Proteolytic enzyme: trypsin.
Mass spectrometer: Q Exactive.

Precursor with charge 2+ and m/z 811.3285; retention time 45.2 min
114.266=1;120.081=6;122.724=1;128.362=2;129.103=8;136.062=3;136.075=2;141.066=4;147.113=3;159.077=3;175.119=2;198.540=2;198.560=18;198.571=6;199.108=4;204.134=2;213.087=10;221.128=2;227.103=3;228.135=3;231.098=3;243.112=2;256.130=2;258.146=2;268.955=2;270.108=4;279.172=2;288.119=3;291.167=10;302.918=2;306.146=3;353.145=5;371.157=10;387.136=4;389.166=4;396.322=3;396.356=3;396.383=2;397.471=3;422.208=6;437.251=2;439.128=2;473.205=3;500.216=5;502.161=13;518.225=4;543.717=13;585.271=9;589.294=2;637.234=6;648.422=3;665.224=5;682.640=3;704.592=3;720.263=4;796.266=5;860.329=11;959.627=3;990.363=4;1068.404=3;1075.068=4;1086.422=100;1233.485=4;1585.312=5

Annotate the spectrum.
[(120.081, "immonium F"), (129.103, "y1-H2O"), (136.075, "immonium Y"), (141.066, "b2-H2O"), (147.113, "y1"), (159.077, "b2"), (199.108, "int(PE-CO)"), (204.134, "y2"), (213.087, "int(TE-H2O)"), (227.103, "int(PE)"), (231.098, "int(TE)"), (270.108, "b3-H2O"), (288.119, "b3"), (291.167, "y3"), (371.157, "b4-H2O"), (387.136, "int(PEC(+57.02))"), (389.166, "b4"), (422.208, "y4"), (439.128, "int(C(+57.02)DY)"), (502.161, "int(PEC(+57.02)D)"), (518.225, "b5-H2O"), (543.717, "y9++"), (585.271, "y5"), (665.224, "int(PEC(+57.02)DY)"), (796.266, "int(PEC(+57.02)DYM)"), (860.329, "y7"), (1068.404, "y9-H2O"), (1086.422, "y9"), (1233.485, "y10")]

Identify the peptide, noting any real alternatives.
GTETFPEC(+57.02)DYMSGK (prob. 99%)

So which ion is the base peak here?
The peak at m/z 1086.422 is the ion y9, which here means the last 9 residues (PECDYMSGK), charge 1+.

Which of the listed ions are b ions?
b2, b3 and b4.